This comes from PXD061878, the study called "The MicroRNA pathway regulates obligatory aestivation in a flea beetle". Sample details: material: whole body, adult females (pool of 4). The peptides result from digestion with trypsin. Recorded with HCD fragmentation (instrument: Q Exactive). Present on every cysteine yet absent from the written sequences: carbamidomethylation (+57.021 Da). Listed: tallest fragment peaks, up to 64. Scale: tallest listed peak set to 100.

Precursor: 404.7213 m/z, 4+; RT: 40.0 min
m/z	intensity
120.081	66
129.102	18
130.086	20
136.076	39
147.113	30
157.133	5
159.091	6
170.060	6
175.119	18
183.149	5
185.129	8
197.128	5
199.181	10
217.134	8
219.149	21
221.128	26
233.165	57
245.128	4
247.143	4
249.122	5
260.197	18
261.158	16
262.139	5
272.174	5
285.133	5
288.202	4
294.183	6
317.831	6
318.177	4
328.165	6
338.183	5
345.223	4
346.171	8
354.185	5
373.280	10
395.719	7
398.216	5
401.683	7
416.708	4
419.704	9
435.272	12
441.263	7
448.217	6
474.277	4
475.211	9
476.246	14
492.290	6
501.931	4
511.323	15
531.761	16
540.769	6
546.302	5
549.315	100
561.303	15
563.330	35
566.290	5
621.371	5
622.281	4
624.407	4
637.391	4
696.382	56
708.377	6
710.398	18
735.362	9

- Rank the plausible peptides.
  1) LFHAEHPFTYLIK (near certain)

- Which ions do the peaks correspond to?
  120.081 → immonium F
129.102 → y1-18
130.086 → y1-17
136.076 → immonium Y
147.113 → y1
233.165 → a2
260.197 → y2
261.158 → b2
373.280 → y3
398.216 → b3
416.708 → b7(2+)
441.263 → y7(2+)
531.761 → b9-18(2+)
540.769 → b9(2+)
637.391 → y5
735.362 → b6